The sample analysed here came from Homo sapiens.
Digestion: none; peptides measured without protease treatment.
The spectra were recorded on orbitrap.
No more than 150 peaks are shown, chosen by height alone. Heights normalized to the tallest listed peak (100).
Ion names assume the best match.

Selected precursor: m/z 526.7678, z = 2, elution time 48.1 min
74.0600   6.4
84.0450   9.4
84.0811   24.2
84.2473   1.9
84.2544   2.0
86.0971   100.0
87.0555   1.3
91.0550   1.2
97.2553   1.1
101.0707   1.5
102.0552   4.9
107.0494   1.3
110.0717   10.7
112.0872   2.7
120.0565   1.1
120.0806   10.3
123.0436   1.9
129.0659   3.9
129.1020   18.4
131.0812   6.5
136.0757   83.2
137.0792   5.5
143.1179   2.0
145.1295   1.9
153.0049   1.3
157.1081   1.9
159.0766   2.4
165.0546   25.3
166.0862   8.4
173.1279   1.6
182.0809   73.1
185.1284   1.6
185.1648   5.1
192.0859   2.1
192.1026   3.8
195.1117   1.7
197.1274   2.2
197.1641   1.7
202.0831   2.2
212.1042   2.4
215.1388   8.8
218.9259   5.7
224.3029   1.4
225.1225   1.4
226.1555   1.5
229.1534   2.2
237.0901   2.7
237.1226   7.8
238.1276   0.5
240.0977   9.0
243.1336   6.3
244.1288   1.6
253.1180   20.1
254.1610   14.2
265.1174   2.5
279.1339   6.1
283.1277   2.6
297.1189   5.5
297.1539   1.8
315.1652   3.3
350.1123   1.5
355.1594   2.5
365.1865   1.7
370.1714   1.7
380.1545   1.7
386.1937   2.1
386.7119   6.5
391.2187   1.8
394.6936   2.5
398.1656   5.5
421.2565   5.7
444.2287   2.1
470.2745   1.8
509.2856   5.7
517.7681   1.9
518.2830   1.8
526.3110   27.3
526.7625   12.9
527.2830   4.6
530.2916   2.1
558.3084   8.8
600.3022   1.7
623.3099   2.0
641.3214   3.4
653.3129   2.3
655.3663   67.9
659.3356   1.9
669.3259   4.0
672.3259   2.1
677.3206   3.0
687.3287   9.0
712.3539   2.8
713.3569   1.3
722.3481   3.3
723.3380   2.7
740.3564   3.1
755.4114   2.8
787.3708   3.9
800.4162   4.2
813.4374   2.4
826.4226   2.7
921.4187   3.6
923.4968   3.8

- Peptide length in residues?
  Residues: 9.

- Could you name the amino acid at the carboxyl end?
  Phenylalanine [F].

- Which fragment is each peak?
  immonium T at 74.0600; a1 at 84.0450; immonium Q at 101.0707; immonium H at 110.0717; immonium R-NH3 at 112.0872; immonium F at 120.0806; y1 at 166.0862; a2 at 212.1042; b2 at 240.0977; b3 at 297.1189; a4 at 370.1714; b4-H2O at 380.1545; PHR internal at 391.2187; b7++ at 394.6936; b4 at 398.1656; y3 at 421.2565; b8++ at 444.2287; y4 at 558.3084; y5 at 655.3663; y7 at 813.4374

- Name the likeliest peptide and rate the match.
  [-17.0265]-QQGTPHRVF [99%]

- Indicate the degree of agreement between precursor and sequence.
  The computed m/z is 526.7672; the error is therefore +1.1 ppm.

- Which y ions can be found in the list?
  y1, y3, y4, y5 and y7.